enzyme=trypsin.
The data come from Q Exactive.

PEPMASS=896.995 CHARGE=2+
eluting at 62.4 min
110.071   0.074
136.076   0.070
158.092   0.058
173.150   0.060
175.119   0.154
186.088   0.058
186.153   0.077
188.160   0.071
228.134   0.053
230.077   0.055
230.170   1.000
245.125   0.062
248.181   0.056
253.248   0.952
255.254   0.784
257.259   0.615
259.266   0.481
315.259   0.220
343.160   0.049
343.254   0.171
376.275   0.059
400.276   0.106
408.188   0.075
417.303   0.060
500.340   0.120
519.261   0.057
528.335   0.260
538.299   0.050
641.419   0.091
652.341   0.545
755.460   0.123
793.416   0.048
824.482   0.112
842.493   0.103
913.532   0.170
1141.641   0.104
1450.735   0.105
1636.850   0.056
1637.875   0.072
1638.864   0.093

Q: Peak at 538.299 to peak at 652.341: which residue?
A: The step is 114.042; asparagine (N) has residue mass 114.043 and matches it.

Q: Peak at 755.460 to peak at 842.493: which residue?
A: That is a gap of 87.033, so it matches serine (S) (residue mass 87.032).

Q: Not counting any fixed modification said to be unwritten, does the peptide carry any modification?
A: The answer is yes: a TMT 6/10/11-plex tag on the N-terminus.

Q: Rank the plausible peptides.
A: [TMT6plex]-IGQLNSAIDNIYSR [99%]

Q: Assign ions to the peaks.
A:
- cleaved tag, 230.170
- y5, 652.341
- b3, 528.335
- a1, 315.259
- b1, 343.254
- b7, 913.532
- y1, 175.119
- b5, 755.460
- a3, 500.340
- b6-18, 824.482
- b2, 400.276
- y13, 1450.735
- b9, 1141.641
- b6, 842.493
- b4, 641.419
- y3-17, 408.188
- immonium Y, 136.076
- y2-17, 245.125
- y1-17, 158.092
- y4, 538.299
- int IDN, 343.160

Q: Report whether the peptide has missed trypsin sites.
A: No missed cleavages.